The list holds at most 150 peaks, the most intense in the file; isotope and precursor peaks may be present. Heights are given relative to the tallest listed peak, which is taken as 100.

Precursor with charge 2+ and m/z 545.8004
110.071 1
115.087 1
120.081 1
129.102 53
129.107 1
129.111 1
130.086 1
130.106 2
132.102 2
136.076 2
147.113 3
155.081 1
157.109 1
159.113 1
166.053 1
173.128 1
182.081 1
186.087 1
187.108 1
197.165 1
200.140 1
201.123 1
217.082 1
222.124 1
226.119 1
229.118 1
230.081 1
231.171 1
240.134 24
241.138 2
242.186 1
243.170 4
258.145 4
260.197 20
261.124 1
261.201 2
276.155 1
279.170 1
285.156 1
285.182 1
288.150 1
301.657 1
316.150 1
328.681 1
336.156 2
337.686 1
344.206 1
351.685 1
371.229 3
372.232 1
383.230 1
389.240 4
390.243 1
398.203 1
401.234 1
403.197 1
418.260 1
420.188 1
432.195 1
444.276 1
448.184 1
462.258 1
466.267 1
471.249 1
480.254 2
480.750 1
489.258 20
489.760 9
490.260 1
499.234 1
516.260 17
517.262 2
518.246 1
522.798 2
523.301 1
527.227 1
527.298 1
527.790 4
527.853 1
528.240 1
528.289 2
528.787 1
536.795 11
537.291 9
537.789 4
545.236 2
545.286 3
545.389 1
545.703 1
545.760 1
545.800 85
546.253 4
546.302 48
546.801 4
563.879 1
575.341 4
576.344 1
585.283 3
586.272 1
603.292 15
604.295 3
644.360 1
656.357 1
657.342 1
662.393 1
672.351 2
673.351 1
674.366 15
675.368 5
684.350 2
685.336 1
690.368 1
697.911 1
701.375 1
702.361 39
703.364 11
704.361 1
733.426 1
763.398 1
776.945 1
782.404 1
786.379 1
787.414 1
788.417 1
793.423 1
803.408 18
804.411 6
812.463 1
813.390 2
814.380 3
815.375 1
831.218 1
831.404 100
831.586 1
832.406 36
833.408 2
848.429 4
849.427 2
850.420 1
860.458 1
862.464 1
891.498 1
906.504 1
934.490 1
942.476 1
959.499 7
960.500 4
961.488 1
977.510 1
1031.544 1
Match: RMLDSVEKL (high, 99%)
Mods: none; Chemical formula: C46H83N13O15S; Theoretical neutral mass: 1089.5852 Da; Mass error: +0.9 ppm; Matched intensity: 75%; Backbone bonds with an ion: 8 of 8; Organism: Homo sapiens
Annotation: 132.10: y1; 159.11: int. SV-CO; 187.11: int. SV; 201.12: int. LD-CO; 229.12: int. LD; 240.13: int. EK-H2O; 241.14: int. EK-H2O iso1; 242.19: y2-H2O; 243.17: y2-NH3; 258.15: int. EK; 260.20: y2; 261.20: y2 iso1; 279.17: y5-H2O(2+); 288.15: b2; 316.15: int. LDS; 351.69: b6(2+); 371.23: y3-H2O; 372.23: y3-H2O iso1; 389.24: y3; 390.24: y3 iso1; 401.23: b3; 471.25: b8-H2O(2+); 480.25: b8(2+); 499.23: b4-NH3; 516.26: b4; 517.26: b4 iso1; 536.80: prec-H2O(2+); 545.80: prec(2+); 546.30: prec(2+) iso1; 546.80: prec(2+) iso2; 575.34: y5; 576.34: y5 iso1; 585.28: b5-H2O; 586.27: b5-NH3; 603.29: b5; 604.30: b5 iso1; 672.35: y6-H2O; 673.35: y6-H2O iso1; 674.37: a6; 675.37: a6 iso1; 684.35: b6-H2O; 685.34: b6-NH3; 690.37: y6; 702.36: b6; 703.36: b6 iso1; 704.36: b6 iso2; 803.41: a7; 804.41: a7 iso1; 813.39: b7-H2O; 814.38: b7-NH3; 815.38: b7-NH3 iso1; 831.40: b7; 832.41: b7 iso1; 833.41: b7 iso2; 934.49: y8; 942.48: b8-NH3; 959.50: b8; 960.50: b8 iso1

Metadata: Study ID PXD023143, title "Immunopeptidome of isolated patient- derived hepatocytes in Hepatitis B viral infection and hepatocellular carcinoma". Sample organism: Homo sapiens. No protease was used to prepare these peptides. Mass spectrometer: Orbitrap Fusion Lumos. Fragmentation method: HCD.